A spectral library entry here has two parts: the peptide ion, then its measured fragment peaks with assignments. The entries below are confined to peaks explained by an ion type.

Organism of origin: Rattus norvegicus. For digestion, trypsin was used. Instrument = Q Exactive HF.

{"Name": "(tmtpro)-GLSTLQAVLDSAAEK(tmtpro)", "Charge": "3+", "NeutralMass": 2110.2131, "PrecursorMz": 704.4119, "moz": [975.580, 776.484, 663.400, 904.542, 651.400, 451.320, 645.391, 580.363, 758.473, 1074.648, 924.495, 562.352, 722.437, 809.469, 1037.580, 242.150, 475.320, 305.214, 958.553, 748.489, 200.103, 362.236, 143.118, 1643.872, 886.531, 906.485, 544.342, 171.113, 299.172, 1187.734, 229.118, 1019.570, 876.548, 1046.654, 1136.648, 201.087, 343.197, 791.459, 633.389], "I": [999, 727, 628, 522, 499, 384, 371, 344, 342, 247, 209, 177, 165, 164, 140, 87, 77, 70, 56, 55, 46, 44, 42, 41, 40, 38, 36, 35, 34, 33, 30, 26, 25, 24, 23, 23, 23, 23, 22], "ion": ["b7", "b5", "b4", "b6", "y3", "y1", "b4-H2O", "y2", "b5-H2O", "b8", "y6", "b3", "y4", "y5", "y7", "int(LQ)", "b2", "tag ion", "b7-NH3", "a5", "int(QA)", "b1", "int(AV-CO)", "b14-NH3", "b6-H2O", "y6-H2O", "b3-H2O", "int(AV)", "int(QAV)", "b9", "int(LD)", "y7-H2O", "a6", "a8", "y8", "int(AE)", "int(TLQ)", "y5-H2O", "y3-H2O"]}
Est. probability: 99%

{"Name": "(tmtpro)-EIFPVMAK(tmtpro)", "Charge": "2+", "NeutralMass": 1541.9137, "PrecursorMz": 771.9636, "moz": [1542.922, 849.519, 694.409, 434.257, 547.341, 451.320, 120.081, 653.398, 522.357, 996.588, 890.531, 305.215, 666.415, 1021.572, 519.346, 1109.670, 1092.611, 791.463, 406.262, 752.467, 862.536], "I": [999, 768, 688, 491, 481, 477, 331, 299, 284, 265, 219, 200, 164, 144, 116, 109, 103, 75, 70, 62, 52], "ion": ["prec", "y5", "b3", "b1", "b2", "y1", "immonium F", "y3", "y2", "y6", "b5", "tag ion", "a3", "b6", "a2", "y7", "b7", "b4", "a1", "y4", "a5"]}
Est. probability: 99%

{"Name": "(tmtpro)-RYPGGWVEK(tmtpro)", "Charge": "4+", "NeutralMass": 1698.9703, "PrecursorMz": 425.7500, "moz": [993.559, 1021.554, 451.320, 580.363, 835.474, 1092.627, 562.352, 159.092, 807.480, 1120.622, 305.215, 624.379, 226.164, 596.384, 778.453, 679.430, 1004.526], "I": [999, 541, 328, 323, 305, 214, 166, 163, 82, 77, 71, 42, 33, 32, 29, 22, 13], "ion": ["a6", "b6", "y1", "y2", "b5", "a7", "y2-H2O", "immonium W", "a5", "b7", "tag ion", "b2", "y1^2", "a2", "b4", "y3", "b6-NH3"]}
Est. probability: 99%

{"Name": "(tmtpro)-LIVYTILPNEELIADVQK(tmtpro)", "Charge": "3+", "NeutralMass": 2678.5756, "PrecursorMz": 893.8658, "moz": [1120.730, 989.635, 876.551, 1007.646, 864.510, 470.188, 579.378, 630.451, 451.320, 793.471, 583.272, 341.145, 531.382, 678.447, 793.516, 977.594, 212.103, 418.298, 562.352, 1559.859, 696.356, 136.076, 1460.868, 1090.677, 305.214, 979.653, 1092.736, 373.135, 1219.721, 300.155, 454.229, 372.176, 765.520, 846.499], "I": [999, 504, 486, 482, 465, 414, 375, 352, 287, 256, 234, 221, 210, 198, 177, 167, 135, 104, 103, 91, 77, 64, 60, 58, 43, 40, 38, 37, 28, 21, 21, 20, 20, 18], "ion": ["b7", "b6-H2O", "b5-H2O", "b6", "y5", "int(PNEE)", "y2", "b3", "y1", "y4", "int(PNEEL)", "int(PNE)", "b2", "y3", "b4", "y6", "int(PN)", "b1", "y2-NH3", "y11", "int(PNEELI)", "immonium Y", "b10", "y7", "tag ion", "a6", "a7", "int(NEE)", "y8", "int(IAD)", "int(LPNE)", "int(EEL)", "a4", "y5-H2O"]}
Est. probability: 99%

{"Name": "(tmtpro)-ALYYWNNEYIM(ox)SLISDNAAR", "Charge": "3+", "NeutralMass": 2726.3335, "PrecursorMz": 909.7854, "moz": [815.463, 652.399, 746.379, 1029.533, 946.495, 1358.670, 633.295, 136.076, 159.092, 1001.544, 1142.617, 489.336, 1305.681, 1093.531, 431.236, 1115.585, 1229.627, 859.463, 1341.645, 376.252, 787.467, 1206.615, 175.119, 1212.600, 973.549, 546.263, 1521.733, 1369.678, 1504.710, 358.136, 244.093, 624.405, 229.093, 348.257, 1434.724, 928.482, 301.129, 348.159], "I": [999, 662, 426, 411, 401, 401, 401, 346, 321, 302, 274, 237, 204, 200, 187, 181, 180, 178, 153, 131, 116, 102, 96, 91, 89, 85, 83, 74, 72, 70, 66, 57, 54, 52, 46, 44, 44, 42], "ion": ["b4", "b3", "y7", "y10-CH4SO", "y9", "b8", "y6", "immonium Y", "immonium W", "b5", "y11-CH4SO", "b2", "y12-CH4SO", "y10", "y4", "b6", "b7", "y8", "b8-NH3", "b1", "a4", "y11", "y1", "b7-NH3", "a5", "y5", "b9", "y12", "b9-NH3", "int(NNE)", "int(NE)", "a3", "int(NN)", "a1", "y13-CH4SO", "y9-H2O", "int(WN)", "int(IM(ox)S)"]}
Est. probability: 99%